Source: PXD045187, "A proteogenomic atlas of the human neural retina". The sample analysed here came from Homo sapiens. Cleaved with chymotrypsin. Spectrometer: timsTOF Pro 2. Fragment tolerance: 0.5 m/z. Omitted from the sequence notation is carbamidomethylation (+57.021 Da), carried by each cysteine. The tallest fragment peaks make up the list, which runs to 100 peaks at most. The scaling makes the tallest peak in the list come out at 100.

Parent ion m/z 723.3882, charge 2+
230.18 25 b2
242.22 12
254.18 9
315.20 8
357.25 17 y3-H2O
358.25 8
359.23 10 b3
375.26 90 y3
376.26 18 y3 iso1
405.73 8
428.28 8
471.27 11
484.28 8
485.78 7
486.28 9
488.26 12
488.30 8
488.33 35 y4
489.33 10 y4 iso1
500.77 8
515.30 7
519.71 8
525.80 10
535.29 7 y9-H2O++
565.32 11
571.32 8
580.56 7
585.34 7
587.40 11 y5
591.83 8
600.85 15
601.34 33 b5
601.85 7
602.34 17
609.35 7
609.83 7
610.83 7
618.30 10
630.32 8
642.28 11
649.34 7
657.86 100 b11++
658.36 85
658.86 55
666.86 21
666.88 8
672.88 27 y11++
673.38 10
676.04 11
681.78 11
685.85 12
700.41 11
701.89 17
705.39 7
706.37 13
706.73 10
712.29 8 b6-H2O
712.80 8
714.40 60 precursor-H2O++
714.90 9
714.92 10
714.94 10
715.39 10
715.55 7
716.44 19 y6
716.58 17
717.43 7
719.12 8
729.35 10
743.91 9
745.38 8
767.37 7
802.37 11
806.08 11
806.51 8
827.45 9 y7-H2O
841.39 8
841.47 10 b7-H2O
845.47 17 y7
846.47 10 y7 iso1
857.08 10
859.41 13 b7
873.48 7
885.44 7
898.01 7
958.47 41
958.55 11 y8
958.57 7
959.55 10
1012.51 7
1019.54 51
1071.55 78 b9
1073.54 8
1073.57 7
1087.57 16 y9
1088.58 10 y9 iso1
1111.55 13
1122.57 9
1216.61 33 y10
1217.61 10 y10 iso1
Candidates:
1) TKEELEEVIKDI - 0.99
Modified residues: none | Elemental formula: C63H108N14O24 | Monoisotopic mass: 1444.7661 Da | Precursor error: -2.9 ppm | Explained intensity: 43% | Backbone bonds with an ion: 10 of 11 | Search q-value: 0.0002 | From protein: Proteasome subunit alpha type-5 (PSMA5, P28066) | Residues: 230-241 | Neutral mass: 1444.762 Da